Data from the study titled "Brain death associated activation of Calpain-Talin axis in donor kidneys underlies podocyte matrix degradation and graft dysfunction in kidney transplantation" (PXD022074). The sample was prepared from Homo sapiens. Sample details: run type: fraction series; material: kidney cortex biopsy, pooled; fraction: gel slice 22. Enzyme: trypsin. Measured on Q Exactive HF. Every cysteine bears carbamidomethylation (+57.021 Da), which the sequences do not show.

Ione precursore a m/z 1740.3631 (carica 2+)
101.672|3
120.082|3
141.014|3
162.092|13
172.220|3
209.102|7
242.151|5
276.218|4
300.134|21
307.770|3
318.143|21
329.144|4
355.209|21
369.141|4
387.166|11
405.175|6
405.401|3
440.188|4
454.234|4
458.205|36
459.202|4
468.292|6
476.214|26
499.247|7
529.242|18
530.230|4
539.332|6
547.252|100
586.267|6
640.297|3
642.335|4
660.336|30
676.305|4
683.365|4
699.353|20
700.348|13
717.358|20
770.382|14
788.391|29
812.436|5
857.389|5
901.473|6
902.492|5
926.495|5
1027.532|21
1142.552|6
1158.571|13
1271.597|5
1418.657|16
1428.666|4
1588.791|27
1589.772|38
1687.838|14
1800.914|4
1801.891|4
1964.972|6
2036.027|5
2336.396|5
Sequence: [Acetyl]-FQSAAIGALQEASEAYLVGLFEDTNLCAIHAK
ID confidence: 0.90
Modified residues: acetylation on the N-terminus
Formula: C155H239N39O50S
Monoisotopic mass: 3478.7079 Da
Share of listed intensity explained: 81%
Backbone bonds with an ion: 22 of 31
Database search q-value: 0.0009
Source protein: Histone H3.3 (H3-3A, P84243)
Residues the ladder does not order: F1-Q2, Q10-E11, A12-Y16, G19-L20, H30-K32
Annotation: 355.21 (y3), 468.29 (y4), 539.33 (y5), 699.35 (y6), 812.44 (y7), 926.50 (y8), 1027.53 (y9), 1142.55 (y10), 1271.60 (y11), 1418.66 (y12), 1588.79 (y14), 1687.84 (y15), 1800.91 (y16), 318.14 (b2), 405.18 (b3), 476.21 (b4), 547.25 (b5), 660.34 (b6), 717.36 (b7), 788.39 (b8), 901.47 (b9), 1158.57 (b11), 300.13 (b2-H2O), 387.17 (b3-H2O), 458.21 (b4-H2O), 529.24 (b5-H2O), 530.23 (b5-NH3), 642.34 (b6-H2O), 770.38 (b8-H2O), 1428.67 (b14-NH3), 162.09 (a1), 209.10 (int. HA), 242.15 (int. LQ), 329.14 (int. QEA), 459.20 (int. NLCA), 120.08 (immonium F)